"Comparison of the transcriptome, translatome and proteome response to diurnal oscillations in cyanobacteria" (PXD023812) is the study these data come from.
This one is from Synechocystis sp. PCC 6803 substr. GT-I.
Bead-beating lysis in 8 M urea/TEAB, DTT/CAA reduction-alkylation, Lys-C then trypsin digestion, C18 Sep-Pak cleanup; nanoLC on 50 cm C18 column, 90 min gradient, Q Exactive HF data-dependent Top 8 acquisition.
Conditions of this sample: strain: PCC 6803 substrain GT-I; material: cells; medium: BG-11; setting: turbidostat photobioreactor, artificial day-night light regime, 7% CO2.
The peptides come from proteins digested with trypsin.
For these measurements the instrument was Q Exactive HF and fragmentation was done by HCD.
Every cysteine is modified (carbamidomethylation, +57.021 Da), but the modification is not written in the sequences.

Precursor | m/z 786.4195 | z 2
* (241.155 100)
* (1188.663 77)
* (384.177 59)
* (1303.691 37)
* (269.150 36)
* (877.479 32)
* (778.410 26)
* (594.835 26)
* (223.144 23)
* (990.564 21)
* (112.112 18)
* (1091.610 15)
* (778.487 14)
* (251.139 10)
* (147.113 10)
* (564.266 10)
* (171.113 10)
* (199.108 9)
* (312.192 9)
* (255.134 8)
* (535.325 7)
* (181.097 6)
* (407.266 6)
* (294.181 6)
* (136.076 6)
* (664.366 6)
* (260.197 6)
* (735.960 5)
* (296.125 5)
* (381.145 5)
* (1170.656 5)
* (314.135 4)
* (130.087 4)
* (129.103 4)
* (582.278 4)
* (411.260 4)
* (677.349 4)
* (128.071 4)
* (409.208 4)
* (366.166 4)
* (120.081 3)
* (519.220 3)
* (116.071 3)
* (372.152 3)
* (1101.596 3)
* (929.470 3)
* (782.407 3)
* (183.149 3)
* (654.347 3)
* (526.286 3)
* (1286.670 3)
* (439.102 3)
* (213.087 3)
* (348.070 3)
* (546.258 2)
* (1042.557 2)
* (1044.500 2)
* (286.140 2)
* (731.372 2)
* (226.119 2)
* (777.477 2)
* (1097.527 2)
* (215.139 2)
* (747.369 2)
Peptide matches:
* [Delta:H(2)C(2)]-ELDPTLVNEQFLK (confidence 0.80)
Precursor neutral mass: 1570.824 Da
Fragment ions:
m/z 147.113: y1 +K
m/z 260.197: y2 +L
m/z 407.266: y3 +F
m/z 535.325: y4 +Q
m/z 664.366: y5 +E
m/z 778.410: y6 +N
m/z 877.479: y7 +V
m/z 990.564: y8 +L
m/z 1091.610: y9 +T
m/z 1188.663: y10 +P
m/z 594.835: y10²⁺
m/z 1303.691: y11 +D
m/z 269.150: b2 +[Delta:H(2)C(2)]-EL
m/z 384.177: b3 +D
m/z 582.278: b5 +PT
m/z 129.103: y1-H2O
m/z 130.087: y1-NH3
m/z 1170.656: y10-H2O
m/z 1286.670: y11-NH3
m/z 251.139: b2-H2O
m/z 366.166: b3-H2O
m/z 564.266: b5-H2O
m/z 677.349: b6-H2O
m/z 128.071: a1
m/z 241.155: a2
m/z 171.113: internal-PT-CO
m/z 181.097: internal-PT-H2O
m/z 199.108: internal-PT
m/z 213.087: internal-DP
m/z 215.139: internal-TL
m/z 294.181: internal-PTL-H2O
m/z 296.125: internal-DPT-H2O
m/z 312.192: internal-PTL
m/z 314.135: internal-DPT
m/z 372.152: internal-NEQ
m/z 411.260: internal-PTLV
m/z 519.220: internal-NEQF
m/z 654.347: internal-PTLVNE
m/z 120.081: F immonium